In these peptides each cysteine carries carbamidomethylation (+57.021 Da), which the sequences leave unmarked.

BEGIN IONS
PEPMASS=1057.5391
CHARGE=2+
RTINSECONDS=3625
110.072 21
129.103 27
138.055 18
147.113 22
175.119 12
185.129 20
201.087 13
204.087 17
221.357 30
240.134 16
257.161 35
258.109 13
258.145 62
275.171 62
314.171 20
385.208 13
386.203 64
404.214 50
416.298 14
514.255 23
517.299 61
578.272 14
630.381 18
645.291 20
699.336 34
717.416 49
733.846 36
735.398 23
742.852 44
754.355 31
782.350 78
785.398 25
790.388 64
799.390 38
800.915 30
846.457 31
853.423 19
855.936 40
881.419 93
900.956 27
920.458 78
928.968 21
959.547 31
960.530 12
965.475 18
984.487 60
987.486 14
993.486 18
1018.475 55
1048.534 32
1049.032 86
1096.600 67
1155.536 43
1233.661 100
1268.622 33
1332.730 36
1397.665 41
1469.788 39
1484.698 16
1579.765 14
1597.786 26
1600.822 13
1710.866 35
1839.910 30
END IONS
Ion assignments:
147.113: y1+
275.171: y2+
404.214: y3+
517.299: y4+
630.381: y5+
717.416: y6+
846.457: y7+
959.547: y8+
1096.600: y9+
1233.661: y10+
1332.730: y11+
1469.788: y12+
735.398: y12++
1600.822: y13+
800.915: y13++
900.956: y15++
965.475: y16++
185.129: b2+
314.171: b3+
385.208: b4+
514.255: b5+
645.291: b6+
782.350: b7+
881.419: b8+
1018.475: b9+
1155.536: b10+
578.272: b10++
1268.622: b11+
1397.665: b12+
699.336: b12++
1484.698: b13+
742.852: b13++
1597.786: b14+
799.390: b14++
1710.866: b15+
855.936: b15++
1839.910: b16+
920.458: b16++
984.487: b17++
129.103: y1-H2O+
257.161: y2-H2O+
258.145: y2-NH3+
386.203: y3-H2O+
733.846: b13-H2O++
1579.765: b14-H2O+
790.388: b14-H2O++
754.355: a7+
853.423: a8+
1048.534: p-H2O++
1049.032: p-NH3++
201.087: int(AE)
258.109: int(EQ)
110.072: immonium H
Top candidate: LAEAEMHVHHLESLLEQK
Probability correct: 99%
Modifications: none | Formula: C92H148N26O29S | Matched intensity: 91% | Cleavages seen: 16 of 17 | Source protein: ELKS/Rab6-interacting/CAST family member 1 (ERC1, Q8IUD2) | Species: Homo sapiens

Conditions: The sample was sourced from Homo sapiens. The sample: material: kidney tissue; method: LC-MS/MS, Q Exactive HF. The peptides result from digestion with trypsin. Fragmentation was carried out by HCD.